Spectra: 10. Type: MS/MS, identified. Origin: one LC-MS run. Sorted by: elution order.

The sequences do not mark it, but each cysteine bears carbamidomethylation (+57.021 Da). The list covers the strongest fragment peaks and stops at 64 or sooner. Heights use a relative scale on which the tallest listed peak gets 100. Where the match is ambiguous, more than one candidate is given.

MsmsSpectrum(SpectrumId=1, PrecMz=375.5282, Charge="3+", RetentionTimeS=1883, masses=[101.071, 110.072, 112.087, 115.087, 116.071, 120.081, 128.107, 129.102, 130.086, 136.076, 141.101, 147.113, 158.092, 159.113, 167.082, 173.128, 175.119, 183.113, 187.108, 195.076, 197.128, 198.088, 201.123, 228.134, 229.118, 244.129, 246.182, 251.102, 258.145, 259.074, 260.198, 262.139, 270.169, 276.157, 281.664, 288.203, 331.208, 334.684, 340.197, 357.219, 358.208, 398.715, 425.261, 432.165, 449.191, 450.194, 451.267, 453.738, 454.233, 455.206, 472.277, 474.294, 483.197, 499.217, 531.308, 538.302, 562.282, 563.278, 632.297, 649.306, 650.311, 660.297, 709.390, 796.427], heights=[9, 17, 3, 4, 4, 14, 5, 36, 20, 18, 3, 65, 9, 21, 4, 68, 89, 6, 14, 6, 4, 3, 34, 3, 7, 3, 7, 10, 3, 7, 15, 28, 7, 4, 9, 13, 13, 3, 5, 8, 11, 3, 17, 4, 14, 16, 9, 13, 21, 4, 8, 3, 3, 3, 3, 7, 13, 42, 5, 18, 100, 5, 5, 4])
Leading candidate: KSDANASYLR
Confidence: high
Mods: none
Theoretical neutral mass: 1123.5622 Da
Precursor mass error: +0.5 ppm
Matched intensity: 16%
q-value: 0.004
What each peak is: [(175.119, "y1 +R"), (288.203, "y2 +L"), (451.267, "y3 +Y"), (538.302, "y4 +S"), (158.092, "y1-NH3"), (499.217, "b5-NH3"), (112.087, "imm R-NH3"), (136.076, "imm Y")]

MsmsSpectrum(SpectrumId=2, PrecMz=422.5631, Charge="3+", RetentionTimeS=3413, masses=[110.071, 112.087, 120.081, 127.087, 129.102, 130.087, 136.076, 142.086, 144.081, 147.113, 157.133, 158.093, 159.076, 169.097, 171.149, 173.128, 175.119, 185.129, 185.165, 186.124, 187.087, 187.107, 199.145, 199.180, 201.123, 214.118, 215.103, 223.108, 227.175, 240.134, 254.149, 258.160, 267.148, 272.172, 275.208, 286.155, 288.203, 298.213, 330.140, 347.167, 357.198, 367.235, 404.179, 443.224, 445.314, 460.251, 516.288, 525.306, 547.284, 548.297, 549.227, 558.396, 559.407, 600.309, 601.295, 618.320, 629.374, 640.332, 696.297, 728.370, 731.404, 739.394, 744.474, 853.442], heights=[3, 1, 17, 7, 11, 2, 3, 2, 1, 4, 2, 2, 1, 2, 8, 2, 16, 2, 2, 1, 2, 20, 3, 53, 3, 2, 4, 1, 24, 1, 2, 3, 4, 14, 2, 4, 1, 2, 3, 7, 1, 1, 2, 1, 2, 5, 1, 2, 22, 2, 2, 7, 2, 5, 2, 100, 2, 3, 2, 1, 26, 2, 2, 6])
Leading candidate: DVVVNVDYSKK
Confidence: high
Mods: none
Theoretical neutral mass: 1264.6663 Da
Precursor mass error: +0.9 ppm
Matched intensity: 14%
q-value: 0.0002
What each peak is: [(147.113, "y1 +K"), (275.208, "y2 +K"), (525.306, "y4 +YS"), (640.332, "y5 +D"), (739.394, "y6 +V"), (853.442, "y7 +N"), (215.103, "b2 +DV"), (129.102, "y1-H2O"), (130.087, "y1-NH3"), (254.149, "y4-H2O++"), (187.107, "a2"), (136.076, "imm Y")]

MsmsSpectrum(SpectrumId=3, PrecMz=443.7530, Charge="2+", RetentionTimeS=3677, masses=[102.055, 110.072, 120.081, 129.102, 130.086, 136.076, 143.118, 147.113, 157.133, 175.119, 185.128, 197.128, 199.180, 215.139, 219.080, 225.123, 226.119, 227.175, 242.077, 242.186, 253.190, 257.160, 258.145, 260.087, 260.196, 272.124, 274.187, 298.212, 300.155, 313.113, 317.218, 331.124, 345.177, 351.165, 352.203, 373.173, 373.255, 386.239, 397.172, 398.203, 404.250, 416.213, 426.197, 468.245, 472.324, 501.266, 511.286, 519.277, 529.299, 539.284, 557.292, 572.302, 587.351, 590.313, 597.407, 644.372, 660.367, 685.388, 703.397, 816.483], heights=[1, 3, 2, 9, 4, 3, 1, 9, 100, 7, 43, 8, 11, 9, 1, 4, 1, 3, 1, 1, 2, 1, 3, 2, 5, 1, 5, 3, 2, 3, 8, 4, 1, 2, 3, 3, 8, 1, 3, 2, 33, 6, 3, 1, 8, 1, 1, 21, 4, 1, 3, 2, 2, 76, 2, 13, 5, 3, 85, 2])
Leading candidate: ELGDVVVR
Confidence: high
Mods: none
Theoretical neutral mass: 885.4920 Da
Precursor mass error: -0.6 ppm
Matched intensity: 11%
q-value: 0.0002
What each peak is: [(175.119, "y1 +R"), (274.187, "y2 +V"), (373.255, "y3 +V"), (472.324, "y4 +V"), (587.351, "y5 +D"), (644.372, "y6 +G"), (300.155, "b3 +ELG"), (257.160, "y2-NH3"), (225.123, "b2-H2O"), (397.172, "b4-H2O"), (102.055, "a1"), (215.139, "a2")]
Probably co-isolated: ALIADSGLK [z=2] - y1 147.113, b2 185.128, y2 260.196, b3 298.212, y3 317.218, y4 404.250, y5 519.277, y6 590.313, y7 703.397, y8 816.483

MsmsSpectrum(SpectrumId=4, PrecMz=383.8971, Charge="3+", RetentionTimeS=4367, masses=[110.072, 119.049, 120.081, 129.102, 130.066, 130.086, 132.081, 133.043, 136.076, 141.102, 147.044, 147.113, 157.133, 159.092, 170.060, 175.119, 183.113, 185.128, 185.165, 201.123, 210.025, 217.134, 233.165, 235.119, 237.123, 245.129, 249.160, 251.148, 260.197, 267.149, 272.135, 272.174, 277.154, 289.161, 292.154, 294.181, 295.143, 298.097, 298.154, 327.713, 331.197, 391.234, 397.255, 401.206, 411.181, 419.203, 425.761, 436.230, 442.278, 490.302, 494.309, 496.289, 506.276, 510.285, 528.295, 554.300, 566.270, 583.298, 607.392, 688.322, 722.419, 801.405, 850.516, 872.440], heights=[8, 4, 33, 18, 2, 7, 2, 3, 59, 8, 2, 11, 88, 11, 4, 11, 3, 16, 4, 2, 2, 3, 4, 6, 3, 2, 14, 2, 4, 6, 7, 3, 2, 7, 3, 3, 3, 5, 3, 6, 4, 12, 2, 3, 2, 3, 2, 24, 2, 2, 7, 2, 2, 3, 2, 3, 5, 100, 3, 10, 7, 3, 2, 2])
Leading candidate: IWKDLPHLK
Confidence: high
Mods: none
Theoretical neutral mass: 1148.6706 Da
Precursor mass error: -1.0 ppm
Matched intensity: 15%
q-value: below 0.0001
What each peak is: [(147.113, "y1 +K"), (260.197, "y2 +L"), (397.255, "y3 +H"), (494.309, "y4 +P"), (607.392, "y5 +L"), (722.419, "y6 +D"), (850.516, "y7 +K"), (425.761, "y7++"), (129.102, "y1-H2O"), (130.086, "y1-NH3"), (510.285, "y8-NH3++"), (272.174, "a2"), (110.072, "imm H"), (159.092, "imm W")]

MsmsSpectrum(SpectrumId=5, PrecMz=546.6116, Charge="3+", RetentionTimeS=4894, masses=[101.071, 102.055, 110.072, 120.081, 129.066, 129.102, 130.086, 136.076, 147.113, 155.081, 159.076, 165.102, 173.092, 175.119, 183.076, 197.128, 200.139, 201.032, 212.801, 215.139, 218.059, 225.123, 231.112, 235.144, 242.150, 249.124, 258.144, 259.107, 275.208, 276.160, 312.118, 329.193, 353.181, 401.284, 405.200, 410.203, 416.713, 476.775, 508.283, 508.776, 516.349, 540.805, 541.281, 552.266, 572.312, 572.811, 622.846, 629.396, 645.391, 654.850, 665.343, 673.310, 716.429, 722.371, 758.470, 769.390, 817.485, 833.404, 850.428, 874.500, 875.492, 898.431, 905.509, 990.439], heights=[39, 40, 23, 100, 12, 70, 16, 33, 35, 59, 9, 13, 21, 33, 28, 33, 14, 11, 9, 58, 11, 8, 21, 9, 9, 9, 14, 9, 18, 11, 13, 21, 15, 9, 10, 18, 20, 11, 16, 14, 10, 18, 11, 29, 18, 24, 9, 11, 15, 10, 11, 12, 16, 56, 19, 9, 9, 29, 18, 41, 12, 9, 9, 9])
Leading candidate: EAEFQQM[+15.9949]LEQLKK
Confidence: very high
Mods: oxidation on M7
Theoretical neutral mass: 1636.8131 Da
Precursor mass error: -0.1 ppm
Matched intensity: 39%
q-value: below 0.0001
What each peak is: [(147.113, "y1 +K"), (275.208, "y2 +K"), (516.349, "y4 +QL"), (645.391, "y5 +E"), (758.470, "y6 +L"), (905.509, "y7 +M[+15.9949]"), (654.850, "y10++ +FQQ"), (129.102, "y1-H2O"), (130.086, "y1-NH3"), (508.283, "y8-H2O++"), (508.776, "y8-NH3++"), (572.312, "y9-H2O++"), (183.076, "b2-H2O"), (312.118, "b3-H2O"), (102.055, "a1"), (173.092, "a2"), (101.071, "imm Q"), (120.081, "imm F"), (572.811, "y9-H2O++ M+1")]

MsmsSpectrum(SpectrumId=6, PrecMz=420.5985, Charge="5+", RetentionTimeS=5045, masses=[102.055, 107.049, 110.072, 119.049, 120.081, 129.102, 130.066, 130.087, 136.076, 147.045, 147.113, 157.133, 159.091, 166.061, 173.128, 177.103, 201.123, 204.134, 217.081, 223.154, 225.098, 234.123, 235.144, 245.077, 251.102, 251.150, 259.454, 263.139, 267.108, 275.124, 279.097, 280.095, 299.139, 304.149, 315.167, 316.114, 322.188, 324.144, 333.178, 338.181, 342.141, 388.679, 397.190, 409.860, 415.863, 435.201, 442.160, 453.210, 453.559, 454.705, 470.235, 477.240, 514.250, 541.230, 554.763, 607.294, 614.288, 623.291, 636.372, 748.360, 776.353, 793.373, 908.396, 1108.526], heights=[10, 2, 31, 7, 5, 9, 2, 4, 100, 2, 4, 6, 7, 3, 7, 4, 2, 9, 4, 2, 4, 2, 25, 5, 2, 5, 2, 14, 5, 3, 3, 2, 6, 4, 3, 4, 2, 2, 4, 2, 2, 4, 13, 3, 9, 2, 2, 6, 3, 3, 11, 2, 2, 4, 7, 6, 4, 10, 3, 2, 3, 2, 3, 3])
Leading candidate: VYYDEAIHSIDWHHEGK
Confidence: very high
Mods: none
Theoretical neutral mass: 2097.9545 Da
Precursor mass error: +0.8 ppm
Matched intensity: 87%
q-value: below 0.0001
What each peak is: [(147.113, "y1 +K"), (204.134, "y2 +G"), (333.178, "y3 +E"), (470.235, "y4 +H"), (607.294, "y5 +H"), (304.149, "y5++"), (793.373, "y6 +W"), (397.190, "y6++"), (908.396, "y7 +D"), (454.705, "y7++"), (1108.526, "y9 +SI"), (554.763, "y9++"), (623.291, "y10++ +H"), (415.863, "y10+++"), (453.559, "y11+++ +I"), (477.240, "y12+++ +A"), (263.139, "b2 +VY"), (541.230, "b4 +YD"), (129.102, "y1-H2O"), (130.087, "y1-NH3"), (315.167, "y3-H2O"), (453.210, "y4-NH3"), (776.353, "y6-NH3"), (388.679, "y6-NH3++"), (614.288, "y10-H2O++"), (235.144, "a2"), (173.128, "internal SI-CO"), (201.123, "internal SI"), (217.081, "internal DE-CO"), (223.154, "internal IH-CO"), (225.098, "internal HS"), (245.077, "internal DE"), (251.102, "internal YD-CO"), (251.150, "internal IH"), (267.108, "internal HE"), (275.124, "internal HH"), (279.097, "internal YD"), (316.114, "internal DEA"), (322.188, "internal AIH"), (324.144, "internal WH"), (338.181, "internal IHS"), (442.160, "internal YYD"), (102.055, "imm E"), (110.072, "imm H"), (136.076, "imm Y"), (159.091, "imm W")]

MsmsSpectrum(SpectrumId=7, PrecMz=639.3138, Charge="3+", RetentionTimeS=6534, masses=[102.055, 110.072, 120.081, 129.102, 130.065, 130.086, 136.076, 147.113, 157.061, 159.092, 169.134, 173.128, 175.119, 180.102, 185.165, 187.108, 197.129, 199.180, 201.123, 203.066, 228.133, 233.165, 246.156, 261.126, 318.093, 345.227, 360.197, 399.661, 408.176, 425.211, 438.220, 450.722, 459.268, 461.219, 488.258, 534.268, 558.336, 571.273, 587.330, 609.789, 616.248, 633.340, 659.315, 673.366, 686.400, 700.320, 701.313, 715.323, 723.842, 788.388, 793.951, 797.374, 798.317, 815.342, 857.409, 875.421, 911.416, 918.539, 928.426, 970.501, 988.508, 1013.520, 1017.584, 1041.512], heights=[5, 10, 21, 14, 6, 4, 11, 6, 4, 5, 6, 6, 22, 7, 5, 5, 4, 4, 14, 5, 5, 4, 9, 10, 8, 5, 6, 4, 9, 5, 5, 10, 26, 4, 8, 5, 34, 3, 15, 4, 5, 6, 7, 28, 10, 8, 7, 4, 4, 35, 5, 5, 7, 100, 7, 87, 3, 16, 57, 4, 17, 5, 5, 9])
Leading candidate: NNRWEDILSDDVNVAR
Confidence: very high
Mods: none
Theoretical neutral mass: 1914.9184 Da
Precursor mass error: +0.6 ppm
Matched intensity: 67%
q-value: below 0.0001
What each peak is: [(175.119, "y1 +R"), (246.156, "y2 +A"), (345.227, "y3 +V"), (459.268, "y4 +N"), (558.336, "y5 +V"), (673.366, "y6 +D"), (788.388, "y7 +D"), (875.421, "y8 +S"), (438.220, "y8++"), (988.508, "y9 +L"), (571.273, "b4"), (700.320, "b5 +E"), (815.342, "b6 +D"), (408.176, "b6++"), (928.426, "b7 +I"), (1041.512, "b8 +L"), (857.409, "y8-H2O"), (970.501, "y9-H2O"), (798.317, "b6-NH3"), (399.661, "b6-NH3++"), (1013.520, "a8"), (173.128, "internal LS-CO"), (201.123, "internal LS"), (203.066, "internal SD"), (318.093, "internal SDD"), (102.055, "imm E"), (159.092, "imm W")]
Probably co-isolated: LGELDGEITSTLVVQQGR [z=3] - y3 360.197, y4 488.258, y5 587.330, y6 686.400

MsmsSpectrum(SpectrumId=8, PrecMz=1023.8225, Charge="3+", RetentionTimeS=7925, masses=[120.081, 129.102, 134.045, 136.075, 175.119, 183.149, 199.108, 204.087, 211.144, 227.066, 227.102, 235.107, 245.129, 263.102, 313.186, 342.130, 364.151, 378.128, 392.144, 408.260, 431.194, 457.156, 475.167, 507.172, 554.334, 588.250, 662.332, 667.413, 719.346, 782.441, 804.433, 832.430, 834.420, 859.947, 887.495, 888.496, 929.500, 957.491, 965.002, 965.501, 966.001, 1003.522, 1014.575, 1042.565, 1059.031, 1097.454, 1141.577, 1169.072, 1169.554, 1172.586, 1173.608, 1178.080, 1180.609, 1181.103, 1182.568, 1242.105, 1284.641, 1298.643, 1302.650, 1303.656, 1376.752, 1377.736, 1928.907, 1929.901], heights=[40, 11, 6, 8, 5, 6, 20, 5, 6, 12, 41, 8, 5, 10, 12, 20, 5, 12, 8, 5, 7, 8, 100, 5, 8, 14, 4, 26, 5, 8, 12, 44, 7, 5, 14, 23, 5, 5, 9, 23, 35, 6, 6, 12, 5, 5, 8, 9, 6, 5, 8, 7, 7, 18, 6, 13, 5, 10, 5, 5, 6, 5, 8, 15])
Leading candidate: YREVNGLPIMESNYFDPSKIQLPEDD
Confidence: high
Mods: none
Theoretical neutral mass: 3068.4437 Da
Precursor mass error: +0.6 ppm
Matched intensity: 46%
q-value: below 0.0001
What each peak is: [(134.045, "y1 +D"), (475.167, "y4 +PED"), (588.250, "y5 +L"), (957.491, "y8 +KIQ"), (1141.577, "y10 +PS"), (662.332, "b5"), (719.346, "b6 +G"), (832.430, "b7 +L"), (1042.565, "b9 +PI"), (1173.608, "b10 +M"), (1302.650, "b11 +E"), (457.156, "y4-H2O"), (1284.641, "b11-H2O"), (1169.072, "b20-NH3++"), (804.433, "a7"), (1014.575, "a9"), (313.186, "internal PSK"), (342.130, "internal PED"), (667.413, "internal PSKIQL"), (120.081, "imm F"), (136.075, "imm Y"), (1303.656, "b11 M+1")]

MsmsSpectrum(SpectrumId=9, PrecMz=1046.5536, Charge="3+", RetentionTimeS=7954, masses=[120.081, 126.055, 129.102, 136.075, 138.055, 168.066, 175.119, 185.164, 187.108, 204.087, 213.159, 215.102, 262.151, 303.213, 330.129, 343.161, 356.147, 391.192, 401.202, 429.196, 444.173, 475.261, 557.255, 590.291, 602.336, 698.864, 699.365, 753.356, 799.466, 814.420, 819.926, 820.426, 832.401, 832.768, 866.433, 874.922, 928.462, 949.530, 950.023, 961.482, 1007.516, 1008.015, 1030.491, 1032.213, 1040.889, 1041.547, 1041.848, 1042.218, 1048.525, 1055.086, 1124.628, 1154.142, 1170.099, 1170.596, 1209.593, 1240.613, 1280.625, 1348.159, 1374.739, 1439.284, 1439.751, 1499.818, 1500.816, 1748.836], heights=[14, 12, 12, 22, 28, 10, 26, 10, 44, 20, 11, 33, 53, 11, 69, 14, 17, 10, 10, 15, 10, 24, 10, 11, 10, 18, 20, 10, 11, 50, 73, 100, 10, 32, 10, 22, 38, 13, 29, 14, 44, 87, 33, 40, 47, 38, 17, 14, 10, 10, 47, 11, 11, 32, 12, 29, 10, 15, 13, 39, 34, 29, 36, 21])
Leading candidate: VLTLSERPLDFLDLERPLPTPQSEESR
Confidence: high
Mods: none
Theoretical neutral mass: 3136.6404 Da
Precursor mass error: -0.5 ppm
Matched intensity: 46%
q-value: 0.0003
What each peak is: [(175.119, "y1 +R"), (262.151, "y2 +S"), (391.192, "y3 +E"), (1030.491, "y9"), (1240.613, "y11 +PL"), (698.864, "y12++ +R"), (819.926, "y14++ +LE"), (1007.516, "y17++ +FLD"), (1170.099, "y20++ +PLD"), (213.159, "b2 +VL"), (799.466, "b7"), (1124.628, "b10 +PLD"), (1499.818, "b13 +FLD"), (949.530, "b16++ +LER"), (185.164, "a2"), (1040.889, "parent-NH3+++"), (120.081, "imm F"), (699.365, "y12++ M+1"), (820.426, "y14++ M+1"), (950.023, "b16++ M+1"), (1008.015, "y17++ M+1"), (1500.816, "b13 M+1")]

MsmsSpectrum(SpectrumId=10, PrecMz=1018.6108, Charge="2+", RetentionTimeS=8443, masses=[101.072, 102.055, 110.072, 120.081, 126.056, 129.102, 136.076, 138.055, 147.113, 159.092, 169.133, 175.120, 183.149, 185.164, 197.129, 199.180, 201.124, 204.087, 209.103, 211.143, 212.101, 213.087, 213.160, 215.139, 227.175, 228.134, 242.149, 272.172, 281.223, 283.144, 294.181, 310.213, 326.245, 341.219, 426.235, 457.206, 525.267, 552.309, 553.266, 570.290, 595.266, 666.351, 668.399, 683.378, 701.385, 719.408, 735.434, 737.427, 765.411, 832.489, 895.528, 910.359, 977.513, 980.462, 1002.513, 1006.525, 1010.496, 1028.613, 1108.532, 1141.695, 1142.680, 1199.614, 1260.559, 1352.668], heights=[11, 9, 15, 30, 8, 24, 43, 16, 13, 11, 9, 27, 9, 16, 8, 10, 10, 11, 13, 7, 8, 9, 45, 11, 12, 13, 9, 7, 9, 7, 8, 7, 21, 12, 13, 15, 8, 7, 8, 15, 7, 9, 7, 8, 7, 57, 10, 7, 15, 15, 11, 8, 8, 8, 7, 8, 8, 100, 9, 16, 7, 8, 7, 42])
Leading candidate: VLILNDNLIPVLPTNLFK
Confidence: very high
Mods: none
Theoretical neutral mass: 2035.2081 Da
Precursor mass error: -0.5 ppm
Matched intensity: 46%
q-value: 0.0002
What each peak is: [(147.113, "y1 +K"), (294.181, "y2 +F"), (719.408, "y6"), (832.489, "y7 +L"), (1028.613, "y9 +PV"), (1141.695, "y10 +I"), (213.160, "b2 +VL"), (326.245, "b3 +I"), (668.399, "b6 +LND"), (895.528, "b8 +NL"), (129.102, "y1-H2O"), (765.411, "b7-NH3"), (185.164, "a2"), (310.213, "internal IPV"), (341.219, "internal ILN"), (426.235, "internal LPTN"), (457.206, "internal LNDN"), (120.081, "imm F")]

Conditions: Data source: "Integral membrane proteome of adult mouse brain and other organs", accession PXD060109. Species of origin: Mus musculus. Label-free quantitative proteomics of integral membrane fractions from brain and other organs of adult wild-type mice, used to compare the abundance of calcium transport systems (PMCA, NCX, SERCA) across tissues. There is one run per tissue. Conditions of this sample: genotype: wild type; material: forebrain; extract: integral membrane fraction (carbonate-extracted); time: adult. Proteolysis was carried out with trypsin.